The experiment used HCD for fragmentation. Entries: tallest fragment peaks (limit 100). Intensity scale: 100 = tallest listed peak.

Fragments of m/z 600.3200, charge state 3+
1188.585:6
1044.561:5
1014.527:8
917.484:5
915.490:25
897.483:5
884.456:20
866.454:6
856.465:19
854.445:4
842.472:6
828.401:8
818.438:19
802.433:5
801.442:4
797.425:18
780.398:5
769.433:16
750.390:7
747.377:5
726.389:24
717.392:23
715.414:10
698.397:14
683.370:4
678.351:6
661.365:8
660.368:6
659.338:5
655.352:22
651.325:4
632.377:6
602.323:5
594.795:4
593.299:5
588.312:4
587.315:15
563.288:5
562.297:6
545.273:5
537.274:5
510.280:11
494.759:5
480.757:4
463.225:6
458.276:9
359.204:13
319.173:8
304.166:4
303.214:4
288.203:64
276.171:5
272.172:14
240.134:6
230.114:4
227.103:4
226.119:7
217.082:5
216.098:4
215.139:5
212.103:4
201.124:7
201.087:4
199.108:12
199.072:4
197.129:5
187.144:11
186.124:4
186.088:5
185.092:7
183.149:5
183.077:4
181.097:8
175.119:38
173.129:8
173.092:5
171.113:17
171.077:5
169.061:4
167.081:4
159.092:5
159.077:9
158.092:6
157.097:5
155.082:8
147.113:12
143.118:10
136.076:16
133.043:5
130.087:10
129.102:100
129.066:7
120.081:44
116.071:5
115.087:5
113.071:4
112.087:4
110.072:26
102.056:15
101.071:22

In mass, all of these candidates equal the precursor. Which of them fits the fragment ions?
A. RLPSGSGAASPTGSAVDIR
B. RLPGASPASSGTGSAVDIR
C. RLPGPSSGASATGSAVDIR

Answer: A
Counting the matched b and y ions gives 10 for A, 6 for B and 6 for C.

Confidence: 0.99
Peak labels: 288.20 y2, 175.12 y1, 915.49 y9, 726.39 b8, 717.39 y7, 655.35 b7, 884.46 b10, 856.47 a10, 818.44 y8, 797.43 b9, 769.43 a9, 698.40 a8, 319.17 b7-H2O^2+, 660.37 y6, 158.09 y1-NH3, 866.45 b10-H2O, 897.48 y9-H2O, 780.40 b9-NH3, 747.38 b17-H2O^2+, 216.10 int. SGA, 212.10 int. AAS-H2O, 112.09 immonium R-NH3, 230.11 int. AAS